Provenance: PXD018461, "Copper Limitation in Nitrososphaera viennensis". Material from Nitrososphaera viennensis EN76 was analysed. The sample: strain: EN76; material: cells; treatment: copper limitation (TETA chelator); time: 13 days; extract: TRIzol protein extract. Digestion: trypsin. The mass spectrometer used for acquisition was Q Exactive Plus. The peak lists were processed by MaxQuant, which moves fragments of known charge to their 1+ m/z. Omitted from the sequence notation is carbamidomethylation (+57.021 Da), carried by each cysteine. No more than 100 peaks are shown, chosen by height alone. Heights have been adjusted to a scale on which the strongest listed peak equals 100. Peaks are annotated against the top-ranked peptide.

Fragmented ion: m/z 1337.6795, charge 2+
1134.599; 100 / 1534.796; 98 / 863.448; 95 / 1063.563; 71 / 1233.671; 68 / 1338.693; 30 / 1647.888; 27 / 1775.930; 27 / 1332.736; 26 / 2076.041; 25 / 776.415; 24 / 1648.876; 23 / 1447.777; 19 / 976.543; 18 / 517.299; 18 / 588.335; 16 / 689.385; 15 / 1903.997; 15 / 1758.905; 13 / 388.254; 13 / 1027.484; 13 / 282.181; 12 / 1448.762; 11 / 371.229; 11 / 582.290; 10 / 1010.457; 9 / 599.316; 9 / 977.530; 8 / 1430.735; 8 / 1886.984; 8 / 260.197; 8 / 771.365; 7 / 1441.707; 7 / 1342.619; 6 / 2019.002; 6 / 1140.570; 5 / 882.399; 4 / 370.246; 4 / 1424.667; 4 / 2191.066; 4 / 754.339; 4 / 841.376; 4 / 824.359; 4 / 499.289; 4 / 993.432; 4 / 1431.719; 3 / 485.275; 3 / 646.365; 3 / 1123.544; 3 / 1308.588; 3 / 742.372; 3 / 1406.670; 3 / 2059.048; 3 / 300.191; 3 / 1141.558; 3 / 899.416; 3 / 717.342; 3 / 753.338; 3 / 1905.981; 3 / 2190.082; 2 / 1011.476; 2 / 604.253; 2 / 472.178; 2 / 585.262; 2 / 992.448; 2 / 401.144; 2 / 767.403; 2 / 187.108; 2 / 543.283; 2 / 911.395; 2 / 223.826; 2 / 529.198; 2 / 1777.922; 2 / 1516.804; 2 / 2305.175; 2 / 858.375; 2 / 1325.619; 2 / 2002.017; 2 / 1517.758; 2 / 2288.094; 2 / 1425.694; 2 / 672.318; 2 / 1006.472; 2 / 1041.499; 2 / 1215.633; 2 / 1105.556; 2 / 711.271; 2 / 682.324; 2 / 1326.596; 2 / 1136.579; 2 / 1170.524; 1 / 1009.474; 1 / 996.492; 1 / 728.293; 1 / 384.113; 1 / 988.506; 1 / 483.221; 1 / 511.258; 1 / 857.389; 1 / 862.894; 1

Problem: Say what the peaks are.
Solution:
mz,ion
260.197,y2 +IK
388.254,y3 +Q
517.299,y4 +E
588.335,y5 +A
689.385,y6 +T
776.415,y7 +S
863.448,y8 +S
976.543,y9 +I
1063.563,y10 +S
1134.599,y11 +A
1233.671,y12 +V
1332.736,y13 +V
1447.777,y14 +D
1534.796,y15 +S
1647.888,y16 +L
1775.930,y17 +Q
1903.997,y18 +Q
2019.002,y19 +D
2076.041,y20 +G
2190.082,y21 +N
187.108,b2 +VS
300.191,b3 +L
371.229,b4 +A
485.275,b5 +N
599.316,b6 +N
771.365,b8 +GD
899.416,b9 +Q
1027.484,b10 +Q
1140.570,b11 +L
1342.619,b13 +SD
1441.707,b14 +V
370.246,y3-H2O
499.289,y4-H2O
1430.735,y14-NH3
1516.804,y15-H2O
1517.758,y15-NH3
1758.905,y17-NH3
1886.984,y18-NH3
2002.017,y19-NH3
2059.048,y20-NH3
282.181,b3-H2O
582.290,b6-NH3
754.339,b8-NH3
882.399,b9-NH3
1009.474,b10-H2O
1010.457,b10-NH3
1123.544,b11-NH3
1325.619,b13-NH3
1424.667,b14-NH3
401.144,internal NNGD

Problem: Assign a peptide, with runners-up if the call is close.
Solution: {"VSLANNGDQQLSDVVASISSTAEQIK": "confident, 99%"}

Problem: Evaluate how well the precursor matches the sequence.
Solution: The deviation from the calculated m/z of 1337.6801 is -0.5 ppm.

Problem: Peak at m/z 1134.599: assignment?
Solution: The signal at m/z 1134.599 corresponds to y11, namely the last 11 residues (ASISSTAEQIK), charge 1+.